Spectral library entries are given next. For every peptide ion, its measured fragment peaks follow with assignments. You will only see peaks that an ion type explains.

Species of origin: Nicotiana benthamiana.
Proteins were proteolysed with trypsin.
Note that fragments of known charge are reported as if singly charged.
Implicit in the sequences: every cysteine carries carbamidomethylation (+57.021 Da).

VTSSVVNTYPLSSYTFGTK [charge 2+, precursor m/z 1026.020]
147.112 → 2 [y1]
173.128 → 3 [a2]
183.112 → 3 [b2-H2O]
187.107 → 2 [int. SV]
199.144 → 2 [int. VV]
201.123 → 8 [b2]
216.098 → 1 [int. NT]
256.129 → 4 [int. SSV-H2O]
270.145 → 6 [b3-H2O]
274.140 → 4 [int. SSV]
297.155 → 2 [int. VNT-H2O]
305.182 → 4 [y3]
315.167 → 2 [int. VNT]
347.191 → 1 [a4]
357.177 → 22 [b4-H2O]
373.208 → 2 [int. SSVV]
375.187 → 10 [b4]
446.261 → 8 [a5]
452.250 → 6 [y4]
456.245 → 22 [b5-H2O]
474.255 → 15 [b5]
553.299 → 6 [y5]
555.313 → 5 [b6-H2O]
573.324 → 5 [b6]
687.365 → 2 [b7]
716.362 → 4 [y6]
770.403 → 2 [b8-H2O]
771.394 → 2 [b8-NH3]
788.413 → 2 [b8]
803.392 → 5 [y7]
890.425 → 10 [y8]
933.461 → 5 [b9-H2O]
1003.507 → 2 [y9]
1082.547 → 5 [y10-H2O]
1100.561 → 100 [y10]
1245.610 → 1 [y11-H2O]
1263.625 → 34 [y11]
1346.663 → 2 [y12-H2O]
1364.673 → 21 [y12]
1460.703 → 3 [y13-H2O]
1461.696 → 13 [y13-NH3]
1478.715 → 42 [y13]
1560.758 → 9 [y14-NH3]
1577.784 → 36 [y14]
1676.847 → 3 [y15]
ID confidence: 0.99

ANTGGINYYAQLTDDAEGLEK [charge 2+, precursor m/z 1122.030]
129.102 → 3 [y1-H2O]
136.076 → 4 [Imm-Y]
147.113 → 7 [y1]
186.087 → 9 [b2]
216.098 → 6 [int. NT]
258.143 → 6 [y2-H2O]
276.155 → 8 [y2]
287.135 → 5 [b3]
383.167 → 7 [b5-H2O]
384.151 → 10 [b5-NH3]
401.177 → 11 [b5]
441.177 → 4 [int. NYY]
446.261 → 24 [y4]
486.267 → 16 [a6]
496.250 → 11 [b6-H2O]
497.234 → 19 [b6-NH3]
514.261 → 10 [b6]
575.302 → 12 [y5]
610.290 → 5 [b7-H2O]
611.277 → 13 [b7-NH3]
628.304 → 8 [b7]
646.340 → 20 [y6]
761.366 → 18 [y7]
773.356 → 6 [b8-H2O]
774.340 → 20 [b8-NH3]
791.366 → 17 [b8]
876.394 → 21 [y8]
937.405 → 13 [b9-NH3]
954.431 → 5 [b9]
977.441 → 61 [y9]
1008.433 → 7 [b10-NH3]
1025.469 → 6 [b10]
1090.525 → 55 [y10]
1136.497 → 4 [b11-NH3]
1153.528 → 5 [b11]
1200.576 → 5 [y11-H2O]
1201.557 → 23 [y11-NH3]
1218.583 → 42 [y11]
1266.608 → 4 [b12]
1271.598 → 6 [y12-H2O]
1289.620 → 100 [y12]
1434.669 → 6 [y13-H2O]
1452.684 → 90 [y13]
1615.745 → 41 [y14]
1729.788 → 57 [y15]
1842.858 → 5 [y16]
1899.884 → 6 [y17]
ID confidence: 0.99

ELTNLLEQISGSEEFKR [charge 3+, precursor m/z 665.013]
101.071 → 7 [Imm-Q]
102.055 → 8 [a1]
120.081 → 14 [Imm-F]
175.119 → 11 [y1]
200.139 → 6 [int. NL-CO]
215.139 → 48 [a2]
216.098 → 18 [int. TN]
225.123 → 8 [b2-H2O]
228.134 → 4 [int. NL]
240.098 → 5 [int. EQ-H2O]
243.134 → 15 [b2]
258.109 → 9 [int. EQ]
326.171 → 12 [b3-H2O]
329.182 → 14 [int. LTN]
371.193 → 10 [int. LEQ]
440.214 → 11 [b4-H2O]
484.278 → 4 [int. LLEQ]
553.297 → 18 [b5-H2O]
571.309 → 7 [b5]
579.325 → 4 [y4]
708.365 → 5 [y5]
795.403 → 7 [y6]
852.420 → 35 [y7]
939.452 → 100 [y8]
1034.525 → 5 [y9-H2O]
1052.538 → 39 [y9]
1163.574 → 25 [y10-NH3]
1180.595 → 29 [y10]
1291.627 → 30 [y11-H2O]
1309.636 → 54 [y11]
1422.721 → 61 [y12]
1535.807 → 27 [y13]
1632.826 → 4 [y14-NH3]
1649.849 → 19 [y14]
1733.877 → 7 [y15-NH3]
1750.895 → 33 [y15]
ID confidence: 0.99

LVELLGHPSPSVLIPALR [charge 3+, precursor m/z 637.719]
102.055 → 11 [Imm-E]
110.071 → 21 [Imm-H]
175.119 → 11 [y1]
185.165 → 68 [a2]
195.088 → 7 [int. GH]
201.123 → 5 [int. VE-CO]
213.160 → 32 [b2]
228.650 → 13 [y4^2]
229.118 → 4 [int. VE]
308.172 → 6 [int. LGH]
342.202 → 11 [b3]
439.266 → 5 [y4-NH3]
456.293 → 73 [y4]
522.303 → 14 [b10^2]
569.376 → 22 [y5]
682.460 → 19 [y6]
762.454 → 4 [b7]
868.563 → 5 [y8]
965.613 → 21 [y9]
1052.649 → 6 [y10]
1112.610 → 7 [b11-H2O]
1130.624 → 8 [b11]
1149.698 → 92 [y11]
1229.688 → 20 [b12]
1268.748 → 5 [y12-H2O]
1286.757 → 4 [y12]
1342.771 → 16 [b13]
1456.864 → 17 [y14]
1569.952 → 18 [y15]
1680.981 → 21 [y16-H2O]
1698.990 → 100 [y16]
1798.065 → 15 [y17]
ID confidence: 0.99